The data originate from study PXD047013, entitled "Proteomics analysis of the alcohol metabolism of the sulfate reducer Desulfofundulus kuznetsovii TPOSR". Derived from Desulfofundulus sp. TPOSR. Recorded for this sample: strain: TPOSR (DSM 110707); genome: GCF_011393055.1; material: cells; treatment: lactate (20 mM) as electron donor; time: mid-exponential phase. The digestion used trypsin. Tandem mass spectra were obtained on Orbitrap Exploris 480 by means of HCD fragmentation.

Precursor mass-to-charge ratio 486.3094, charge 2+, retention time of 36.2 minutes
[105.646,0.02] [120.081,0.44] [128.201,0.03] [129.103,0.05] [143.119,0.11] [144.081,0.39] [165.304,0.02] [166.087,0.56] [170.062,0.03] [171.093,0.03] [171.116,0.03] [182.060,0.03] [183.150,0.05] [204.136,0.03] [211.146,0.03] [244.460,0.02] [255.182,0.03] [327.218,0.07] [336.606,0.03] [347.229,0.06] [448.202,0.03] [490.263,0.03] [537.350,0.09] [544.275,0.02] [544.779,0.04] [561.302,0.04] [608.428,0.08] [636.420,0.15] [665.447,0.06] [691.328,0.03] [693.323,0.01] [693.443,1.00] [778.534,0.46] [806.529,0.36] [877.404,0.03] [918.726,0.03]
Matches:
#1 AVRPLVGIF	0.99
Modifications: none
Elemental formula: C47H78N12O10
Calculated mass: 970.5964 Da
Precursor error: +8.1 ppm
Explained intensity: 78%
Cleavages seen: 6 of 8
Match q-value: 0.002
Neutral mass: 970.604 Da
Peak assignments:
[105.646,0.02](n/a) [120.081,0.44](imm. F) [128.201,0.03](n/a) [129.103,0.05](n/a) [143.119,0.11](a2) [144.081,0.39](n/a) [165.304,0.02](n/a) [166.087,0.56](y1) [170.062,0.03](n/a) [171.093,0.03](n/a) [171.116,0.03](b2) [182.060,0.03](n/a) [183.150,0.05](int. PL-CO) [204.136,0.03](n/a) [211.146,0.03](int. PL) [244.460,0.02](n/a) [255.182,0.03](n/a) [327.218,0.07](b3) [336.606,0.03](n/a) [347.229,0.06](b7++) [448.202,0.03](n/a) [490.263,0.03](n/a) [537.350,0.09](b5) [544.275,0.02](n/a) [544.779,0.04](n/a) [561.302,0.04](n/a) [608.428,0.08](a6) [636.420,0.15](b6) [665.447,0.06](a7) [691.328,0.03](n/a) [693.323,0.01](n/a) [693.443,1.00](b7) [778.534,0.46](a8) [806.529,0.36](b8) [877.404,0.03](n/a) [918.726,0.03](n/a)